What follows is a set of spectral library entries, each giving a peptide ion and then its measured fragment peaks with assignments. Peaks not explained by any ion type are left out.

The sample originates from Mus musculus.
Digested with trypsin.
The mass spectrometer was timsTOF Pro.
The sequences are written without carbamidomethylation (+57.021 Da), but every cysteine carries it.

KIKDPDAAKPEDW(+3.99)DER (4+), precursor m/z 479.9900
284.125; 53 internal PDA / 304.162; 219 y2 / 342.131; 66 internal PED / 355.161; 68 internal PDAA /
357.213; 49 internal IKD / 399.153; 39 internal DPDA / 419.190; 219 y3 / 456.208; 48 internal KDPD /
467.300; 48 b4-H2O / 468.280; 113 b4-NH3 / 485.306; 110 b4 / 592.234; 74 y4-NH3 /
609.263; 206 y4 / 647.232; 68 internal PEDW(+3.99)D / 707.260; 38 y5-NH3 / 716.822; 97 y12^2 /
724.288; 197 y5 / 822.436; 44 b8-NH3 / 835.323; 60 y6-H2O / 839.456; 68 b8 /
853.333; 180 y6 / 932.366; 70 y7-H2O / 950.388; 1000 y7 / 1078.482; 164 y8 /
1220.561; 84 y10 / 1308.677; 40 b12 / 1414.632; 40 y12-H2O / 1675.761; 49 y14
How sure: very likely

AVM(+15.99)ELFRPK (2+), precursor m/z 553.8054
244.168; 21 y2 / 400.270; 51 y3 / 447.192; 35 b4 / 460.237; 25 y7-NH3^2 /
547.336; 277 y4 / 560.275; 28 b5 / 660.421; 237 y5 / 771.450; 53 y6-H2O /
772.441; 24 y6-NH3 / 789.462; 506 y6 / 799.448; 77 b7-CH4SO / 872.501; 325 y7-CH4SO /
918.488; 35 y7-H2O / 936.496; 525 y7 / 1035.580; 59 y8 / 1106.600; 1000 p
How sure: near certain